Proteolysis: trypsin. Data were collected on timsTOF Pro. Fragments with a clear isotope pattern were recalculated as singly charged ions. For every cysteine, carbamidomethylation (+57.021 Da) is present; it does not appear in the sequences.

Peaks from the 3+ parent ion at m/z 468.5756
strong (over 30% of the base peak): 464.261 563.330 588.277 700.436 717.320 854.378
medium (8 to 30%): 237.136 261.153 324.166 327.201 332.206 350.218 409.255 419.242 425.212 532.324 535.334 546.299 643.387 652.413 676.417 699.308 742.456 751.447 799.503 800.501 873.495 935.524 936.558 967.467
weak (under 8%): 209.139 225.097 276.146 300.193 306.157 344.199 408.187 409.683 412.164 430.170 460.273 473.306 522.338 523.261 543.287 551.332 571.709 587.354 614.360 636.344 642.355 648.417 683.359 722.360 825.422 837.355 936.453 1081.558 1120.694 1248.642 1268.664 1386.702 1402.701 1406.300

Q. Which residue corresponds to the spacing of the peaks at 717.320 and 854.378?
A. The residue mass of histidine (H) is 137.059, which matches the gap of 137.058.

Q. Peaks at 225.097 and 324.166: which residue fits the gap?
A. The two peaks differ by 99.069; this matches valine (V), residue mass 99.068.

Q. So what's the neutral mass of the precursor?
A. Take the m/z, subtract 1.00728, multiply what remains by 3, and you get 1402.705 Da.

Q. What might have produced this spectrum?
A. HSVLIHEYYSR - 99%

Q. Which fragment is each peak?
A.
b2	225.097
int(SVL)	300.193
b3-H2O	306.157
b3	324.166
b6(2+)	344.199
y3-NH3	408.187
int(HEY-H2O)	412.164
b4-H2O	419.242
y3	425.212
int(HEY)	430.170
b5-H2O	532.324
y4	588.277
y5-H2O	699.308
y5	717.320
y6-NH3	837.355
y6	854.378
y7	967.467
y10-H2O	1248.642